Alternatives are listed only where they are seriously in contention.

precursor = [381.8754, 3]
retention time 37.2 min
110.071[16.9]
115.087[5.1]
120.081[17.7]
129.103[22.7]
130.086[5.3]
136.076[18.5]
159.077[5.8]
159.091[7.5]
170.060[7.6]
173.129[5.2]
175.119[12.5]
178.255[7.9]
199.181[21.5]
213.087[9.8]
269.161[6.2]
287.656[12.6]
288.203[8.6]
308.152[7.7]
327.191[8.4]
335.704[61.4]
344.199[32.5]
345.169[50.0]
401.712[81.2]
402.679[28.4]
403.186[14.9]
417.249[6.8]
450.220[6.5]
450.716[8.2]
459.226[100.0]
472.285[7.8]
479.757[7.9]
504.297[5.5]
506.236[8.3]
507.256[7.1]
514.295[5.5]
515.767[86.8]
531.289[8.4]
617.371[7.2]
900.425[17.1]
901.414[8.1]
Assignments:
- 459.23: y_7 2+
- 515.77: y_8 2+
- 401.71: y_6 2+
- 344.20: y_5 2+
- 199.18: a_2
- 900.43: y_7-NH3
- 531.29: y_4
- 450.72: y_7-NH3 2+
- 507.26: y_8-NH3 2+
- 417.25: y_3
- 450.22: y_7-H2O 2+
Ranking:
  IIDDRNREL	almost certain
Formula: C47H82N16O17; Precursor mass error: -0.0 ppm; Matched intensity: 49%; Protein: Peroxiredoxin-6 (PRDX6, P30041); Organism: Homo sapiens; Order not fixed by the main ion series: R7-L9

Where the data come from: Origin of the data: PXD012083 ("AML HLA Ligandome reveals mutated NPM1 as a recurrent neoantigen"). Sampled organism(s): Homo sapiens. Experimental condition: clinical group: acute myeloid leukemia; extract: HLA-bound peptides (immunoprecipitation). There was no protease digestion in this experiment. The method of fragmentation was HCD.